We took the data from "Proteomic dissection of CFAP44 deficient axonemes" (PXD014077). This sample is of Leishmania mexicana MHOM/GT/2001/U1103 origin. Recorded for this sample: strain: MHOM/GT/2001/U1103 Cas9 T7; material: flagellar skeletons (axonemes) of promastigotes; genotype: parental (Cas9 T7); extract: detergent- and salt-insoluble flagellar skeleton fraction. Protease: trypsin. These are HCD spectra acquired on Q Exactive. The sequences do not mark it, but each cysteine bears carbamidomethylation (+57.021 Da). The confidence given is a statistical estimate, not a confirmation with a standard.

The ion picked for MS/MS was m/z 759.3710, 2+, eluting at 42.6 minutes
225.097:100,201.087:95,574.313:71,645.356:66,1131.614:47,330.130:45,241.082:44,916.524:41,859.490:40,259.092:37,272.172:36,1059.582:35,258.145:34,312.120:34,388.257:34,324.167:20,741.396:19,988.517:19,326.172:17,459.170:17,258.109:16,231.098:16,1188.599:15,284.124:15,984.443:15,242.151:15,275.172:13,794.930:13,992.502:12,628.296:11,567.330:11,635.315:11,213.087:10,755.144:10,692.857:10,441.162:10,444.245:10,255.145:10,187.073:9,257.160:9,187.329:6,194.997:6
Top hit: AEEEAETLAGELQK
Confidence: 99%
Monoisotopic mass: 1516.7257 Da; Intensity explained: 62%; Taxon: Leishmania mexicana; Stretches of unproven order: A1-E2, T7-L8, G10-E11, Q13-K14
Assigned peaks: 201.087 is b2, 574.313 is y5, 645.356 is y6, 330.130 is b3, 241.082 is int(EE-H2O), 859.490 is y8, 259.092 is int(EE), 1059.582 is y10, 258.145 is y2-NH3, 312.120 is b3-H2O, 388.257 is y3, 988.517 is y9, 459.170 is b4, 258.109 is int(AGE), 231.098 is int(ET), 1188.599 is y11, 242.151 is int(LQ), 275.172 is y2, 213.087 is int(ET-H2O), 441.162 is b4-H2O, 187.073 is int(GE), 257.160 is y2-H2O